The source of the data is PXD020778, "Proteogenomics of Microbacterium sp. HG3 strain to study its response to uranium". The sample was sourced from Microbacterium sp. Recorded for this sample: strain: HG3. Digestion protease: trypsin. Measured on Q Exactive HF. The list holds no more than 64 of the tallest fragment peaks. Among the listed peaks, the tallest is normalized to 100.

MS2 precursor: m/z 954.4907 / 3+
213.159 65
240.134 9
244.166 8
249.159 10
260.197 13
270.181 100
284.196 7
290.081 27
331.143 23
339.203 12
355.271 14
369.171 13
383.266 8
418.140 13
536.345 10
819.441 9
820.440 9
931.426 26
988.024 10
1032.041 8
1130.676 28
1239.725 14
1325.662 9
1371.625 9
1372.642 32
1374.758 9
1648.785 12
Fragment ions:
  1130.676 y9+
  1374.758 y11+
  988.024 y16++
  213.159 b2+
  270.181 b3+
  383.266 b4+
  355.271 a4+
  284.196 internal-IGL
  290.081 internal-C[+57.0215]E
  331.143 internal-GLC[+57.0215]
  339.203 internal-PQL
  418.140 internal-C[+57.0215]EQ
Best candidate: VIGLC[+57.0215]EQSPQLFDEDIRQNLLFAR
Estimated confidence: fairly confident
PTMs: carbamidomethylation on C5; Molecular formula: C126H201N35O39S; Cleavages seen: 6 of 23; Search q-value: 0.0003